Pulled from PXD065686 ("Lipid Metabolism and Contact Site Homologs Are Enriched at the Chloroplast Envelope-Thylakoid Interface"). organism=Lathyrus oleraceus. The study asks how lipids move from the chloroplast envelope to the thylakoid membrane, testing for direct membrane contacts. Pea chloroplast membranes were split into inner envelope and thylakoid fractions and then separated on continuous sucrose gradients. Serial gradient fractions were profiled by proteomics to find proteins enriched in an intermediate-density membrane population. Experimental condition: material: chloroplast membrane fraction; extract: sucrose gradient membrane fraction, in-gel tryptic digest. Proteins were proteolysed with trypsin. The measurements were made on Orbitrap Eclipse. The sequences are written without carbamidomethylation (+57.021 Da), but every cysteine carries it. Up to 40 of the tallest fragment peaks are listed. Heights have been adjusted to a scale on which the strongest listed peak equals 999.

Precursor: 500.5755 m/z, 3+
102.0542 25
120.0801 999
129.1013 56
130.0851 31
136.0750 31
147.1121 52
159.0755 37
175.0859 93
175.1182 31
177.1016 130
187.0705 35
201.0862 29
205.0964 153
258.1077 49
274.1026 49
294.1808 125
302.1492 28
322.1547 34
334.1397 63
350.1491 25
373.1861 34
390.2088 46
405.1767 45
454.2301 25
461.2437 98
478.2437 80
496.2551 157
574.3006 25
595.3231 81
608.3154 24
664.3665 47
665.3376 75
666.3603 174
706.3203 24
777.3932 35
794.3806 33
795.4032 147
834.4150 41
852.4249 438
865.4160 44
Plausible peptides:
  GTFSEIAEGFATNR	99%
Modified residues: none
Monoisotopic mass: 1498.7052 Da
Mass error: -0.4 ppm
Backbone bonds with an ion: 8 of 13
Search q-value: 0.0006
Protein: AB hydrolase-1 domain-containing protein (KIW84_077015, A0A9D4VZR7)
Organism: Pisum sativum
Stretches of unproven order: G1-T2, F3-I6, T12-N13
Marked peaks: y1 at 175.12, y3 at 390.21, y4 at 461.24, y5 at 608.32, y6 at 665.34, y7 at 794.38, y8 at 865.42, b2 at 159.08, y3-NH3 at 373.19, internal AEG at 258.11, internal EGF at 334.14, internal AEGF at 405.18, Imm-E at 102.05, Imm-F at 120.08